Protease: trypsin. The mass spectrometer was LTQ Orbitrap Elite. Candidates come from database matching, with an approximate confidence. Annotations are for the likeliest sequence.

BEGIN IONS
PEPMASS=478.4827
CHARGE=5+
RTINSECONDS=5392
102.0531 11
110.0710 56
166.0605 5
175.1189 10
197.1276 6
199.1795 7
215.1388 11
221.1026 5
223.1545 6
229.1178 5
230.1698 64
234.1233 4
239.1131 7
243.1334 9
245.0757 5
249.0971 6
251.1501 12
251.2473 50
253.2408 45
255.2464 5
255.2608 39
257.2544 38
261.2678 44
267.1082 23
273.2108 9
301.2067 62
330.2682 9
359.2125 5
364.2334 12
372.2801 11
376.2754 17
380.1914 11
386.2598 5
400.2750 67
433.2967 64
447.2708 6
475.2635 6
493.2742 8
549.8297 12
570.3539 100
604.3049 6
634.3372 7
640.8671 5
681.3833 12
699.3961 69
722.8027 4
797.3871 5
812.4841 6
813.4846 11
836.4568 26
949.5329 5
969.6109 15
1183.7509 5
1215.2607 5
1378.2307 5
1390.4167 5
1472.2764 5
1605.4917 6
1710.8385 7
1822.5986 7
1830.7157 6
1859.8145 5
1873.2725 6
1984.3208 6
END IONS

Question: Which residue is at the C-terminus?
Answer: The residue is lysine (K).

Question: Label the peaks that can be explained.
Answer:
m/z 376.28: y1
m/z 433.30: y2
m/z 570.35: y3
m/z 699.40: y4
m/z 836.46: y5
m/z 949.53: y6
m/z 301.21: b1
m/z 400.28: b2
m/z 969.61: b5
m/z 549.83: b6^2+
m/z 681.38: y4-H2O
m/z 273.21: a1
m/z 372.28: a2
m/z 197.13: internal VP
m/z 215.14: internal EL-CO
m/z 223.15: internal LH-CO
m/z 229.12: internal EV
m/z 239.11: internal HE-CO
m/z 243.13: internal EL
m/z 245.08: internal DE
m/z 249.10: internal HE-H2O
m/z 251.15: internal LH
m/z 267.11: internal HE
m/z 364.23: internal LLH
m/z 380.19: internal LHE
m/z 493.27: internal ELLH
m/z 110.07: H immonium
m/z 230.17: cleaved tag

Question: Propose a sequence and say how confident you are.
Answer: {"(tmt)-AVPK(tmt)DEVELLHEHGK(tmt)": "firm, 99%"}